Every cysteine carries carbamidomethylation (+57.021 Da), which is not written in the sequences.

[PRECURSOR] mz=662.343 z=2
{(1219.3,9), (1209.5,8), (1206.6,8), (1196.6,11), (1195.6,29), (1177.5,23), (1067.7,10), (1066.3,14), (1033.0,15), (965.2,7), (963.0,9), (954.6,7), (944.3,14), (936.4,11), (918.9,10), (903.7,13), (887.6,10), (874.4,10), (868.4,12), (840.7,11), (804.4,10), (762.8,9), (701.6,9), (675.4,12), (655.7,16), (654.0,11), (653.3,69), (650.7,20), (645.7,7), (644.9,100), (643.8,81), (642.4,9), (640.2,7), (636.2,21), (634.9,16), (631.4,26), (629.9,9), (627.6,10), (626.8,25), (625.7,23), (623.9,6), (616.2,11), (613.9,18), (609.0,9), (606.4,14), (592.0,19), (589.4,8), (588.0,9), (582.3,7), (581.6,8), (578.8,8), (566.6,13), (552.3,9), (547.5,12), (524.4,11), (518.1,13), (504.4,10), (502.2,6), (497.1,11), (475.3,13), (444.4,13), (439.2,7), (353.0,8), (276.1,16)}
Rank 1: KEYVESLAQEK (very strong)
Modifications: none; Chemical formula: C58H94N14O21; Theoretical neutral mass: 1322.6718 Da; Share of listed intensity explained: 23%; Cleavages seen: 7 of 10; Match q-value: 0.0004; From protein: Uncharacterized protein (KP509_34G055000, A0A8T2QK62); Precursor neutral mass: 1322.671 Da; Order not fixed by the main ion series: E2-Y3, S6-L7, A8-Q9
Identified fragments:
{(1219.3,9) "unassigned", (1209.5,8) "unassigned", (1206.6,8) "unassigned", (1196.6,11) "y10 iso1", (1195.6,29) "y10", (1177.5,23) "b10", (1067.7,10) "unassigned", (1066.3,14) "unassigned", (1033.0,15) "unassigned", (965.2,7) "unassigned", (963.0,9) "unassigned", (954.6,7) "unassigned", (944.3,14) "unassigned", (936.4,11) "unassigned", (918.9,10) "unassigned", (903.7,13) "y8", (887.6,10) "unassigned", (874.4,10) "unassigned", (868.4,12) "unassigned", (840.7,11) "unassigned", (804.4,10) "y7", (762.8,9) "unassigned", (701.6,9) "unassigned", (675.4,12) "y6", (655.7,16) "unassigned", (654.0,11) "unassigned", (653.3,69) "precursor-18^2", (650.7,20) "unassigned", (645.7,7) "unassigned", (644.9,100) "unassigned", (643.8,81) "unassigned", (642.4,9) "unassigned", (640.2,7) "unassigned", (636.2,21) "unassigned", (634.9,16) "unassigned", (631.4,26) "b5-18", (629.9,9) "unassigned", (627.6,10) "unassigned", (626.8,25) "unassigned", (625.7,23) "unassigned", (623.9,6) "unassigned", (616.2,11) "unassigned", (613.9,18) "unassigned", (609.0,9) "unassigned", (606.4,14) "unassigned", (592.0,19) "unassigned", (589.4,8) "unassigned", (588.0,9) "unassigned", (582.3,7) "unassigned", (581.6,8) "unassigned", (578.8,8) "unassigned", (566.6,13) "unassigned", (552.3,9) "unassigned", (547.5,12) "unassigned", (524.4,11) "unassigned", (518.1,13) "unassigned", (504.4,10) "unassigned", (502.2,6) "b4-18", (497.1,11) "unassigned", (475.3,13) "y4", (444.4,13) "unassigned", (439.2,7) "unassigned", (353.0,8) "unassigned", (276.1,16) "y2"}

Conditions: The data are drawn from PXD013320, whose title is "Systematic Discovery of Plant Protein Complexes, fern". Sample origin: Ceratopteris richardii. Sample conditions: run type: fraction series; material: frond extract; extract: native extract, size exclusion chromatography. Enzymatic digestion was performed using trypsin. The mass spectrometer was Orbitrap Fusion. Fragment tolerance: 0.5 m/z.